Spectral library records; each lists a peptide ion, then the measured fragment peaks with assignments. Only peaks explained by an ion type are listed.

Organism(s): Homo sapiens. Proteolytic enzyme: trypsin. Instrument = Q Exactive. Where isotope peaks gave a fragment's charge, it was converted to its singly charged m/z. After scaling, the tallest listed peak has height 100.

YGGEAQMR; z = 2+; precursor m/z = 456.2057
175.118: 6 = y1 | 193.097: 10 = a2 | 200.102: 1 = int AQ | 221.092: 16 = b2 | 278.111: 3 = b3 | 306.159: 3 = y2
434.216: 3 = y3 | 505.252: 24 = y4 | 634.297: 9 = y5 | 691.317: 42 = y6 | 730.328: 2 = y7-H2O | 748.339: 100 = y7
Confidence in the match: 0.99

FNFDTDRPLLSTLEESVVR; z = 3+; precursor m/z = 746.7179
175.118: 5 = y1 | 234.123: 5 = a2 | 243.133: 2 = int LE | 245.091: 8 = b2-NH3 | 262.118: 20 = b2 | 460.286: 9 = y4
507.184: 1 = b4-NH3 | 589.331: 11 = y5 | 718.369: 22 = y6 | 807.434: 2 = y14^2 | 831.448: 10 = y7 | 906.466: 1 = y16-H2O^2
932.511: 7 = y8 | 980.008: 1 = y17-H2O^2 | 1019.532: 16 = y9 | 1037.525: 2 = y18-NH3^2 | 1106.525: 2 = b9 | 1132.607: 4 = y10
1202.564: 2 = b10-NH3 | 1342.756: 2 = y12 | 1390.674: 1 = b12-NH3 | 1498.855: 7 = y13 | 1714.923: 27 = y15 | 1829.954: 39 = y16
1977.021: 100 = y17 | 2091.063: 25 = y18
Confidence in the match: 0.99

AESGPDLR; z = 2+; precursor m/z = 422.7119
145.060: 2 = int SG | 155.080: 12 = int GP | 158.092: 2 = y1-NH3 | 173.091: 42 = a2 | 175.118: 16 = y1 | 201.086: 22 = b2
213.086: 2 = int PD | 250.644: 11 = y4^2 | 270.110: 2 = b3-H2O | 288.202: 45 = y2 | 322.670: 2 = y6^2 | 403.229: 3 = y3
500.281: 10 = y4 | 557.302: 12 = y5 | 644.334: 100 = y6
Confidence in the match: 0.99

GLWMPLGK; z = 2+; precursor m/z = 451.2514
143.117: 43 = a2 | 147.112: 2 = y1 | 159.091: 51 = Imm-W | 171.112: 8 = b2 | 186.123: 3 = y2-H2O | 204.133: 19 = y2
268.165: 3 = int PLG | 290.131: 9 = int WM-CO | 317.217: 7 = y3 | 318.126: 6 = int WM | 342.186: 2 = int MPL | 357.190: 3 = b3
366.197: 2 = y6^2 | 396.260: 6 = y4-H2O | 414.269: 100 = y4 | 545.310: 32 = y5 | 714.364: 13 = y6-NH3 | 731.388: 36 = y6
Confidence in the match: 0.99

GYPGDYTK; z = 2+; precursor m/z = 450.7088
147.112: 6 = y1 | 155.080: 1 = int PG | 193.097: 41 = a2 | 221.094: 2 = b2 | 248.161: 4 = y2 | 270.108: 10 = int PGD
411.223: 4 = y3 | 433.175: 5 = int YPGD | 526.258: 2 = y4 | 534.219: 2 = int PGDYT | 583.272: 22 = y5 | 662.320: 2 = y6-H2O
680.325: 100 = y6
Confidence in the match: 0.99